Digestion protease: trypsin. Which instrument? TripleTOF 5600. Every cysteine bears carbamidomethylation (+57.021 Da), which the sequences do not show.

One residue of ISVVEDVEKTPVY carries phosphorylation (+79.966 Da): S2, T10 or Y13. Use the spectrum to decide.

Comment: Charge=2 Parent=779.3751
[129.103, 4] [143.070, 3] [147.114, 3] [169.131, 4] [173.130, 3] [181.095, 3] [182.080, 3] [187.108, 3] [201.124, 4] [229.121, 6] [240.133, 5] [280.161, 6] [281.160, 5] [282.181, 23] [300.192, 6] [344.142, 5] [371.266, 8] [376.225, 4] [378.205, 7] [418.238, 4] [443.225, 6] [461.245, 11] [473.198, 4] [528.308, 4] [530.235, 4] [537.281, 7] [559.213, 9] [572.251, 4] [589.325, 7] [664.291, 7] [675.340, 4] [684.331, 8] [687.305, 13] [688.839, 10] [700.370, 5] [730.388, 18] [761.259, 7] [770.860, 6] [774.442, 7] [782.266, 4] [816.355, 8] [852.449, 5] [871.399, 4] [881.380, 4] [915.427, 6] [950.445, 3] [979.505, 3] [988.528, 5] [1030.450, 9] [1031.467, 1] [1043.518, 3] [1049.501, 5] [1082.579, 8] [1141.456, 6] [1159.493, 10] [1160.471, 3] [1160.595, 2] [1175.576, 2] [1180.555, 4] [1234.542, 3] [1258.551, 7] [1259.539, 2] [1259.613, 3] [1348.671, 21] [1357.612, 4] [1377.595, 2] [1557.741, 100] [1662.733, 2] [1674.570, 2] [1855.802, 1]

The peptide is ISVVEDVEKT(ph)PVY, with the modification on T10. Fits T10, not Y13: y3 at 378.205, b12²⁺ at 688.839 and b10 at 1180.555. The modification must be on T10, not on S2, to fit y5 at 687.305, y8 at 1030.450 and y9 at 1159.493.

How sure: firm
Ion assignments: a2 at 173.130, y1 at 182.080, b2 at 201.124, b3-H2O at 282.181, b3 at 300.192, y3 at 378.205, y4-H3PO4 at 461.245, b5 at 528.308, y4 at 559.213, y5-H3PO4 at 589.325, y5 at 687.305, b12²⁺ at 688.839, prec-H3PO4²⁺ at 730.388, prec-NH3²⁺ at 770.860, y6 at 816.355, y7 at 915.427, y8 at 1030.450, b10-H3PO4 at 1082.579, y9 at 1159.493, y10-H3PO4 at 1160.595, b10 at 1180.555, y10 at 1258.551, b11-H2O at 1259.613, y11 at 1357.612, prec at 1557.741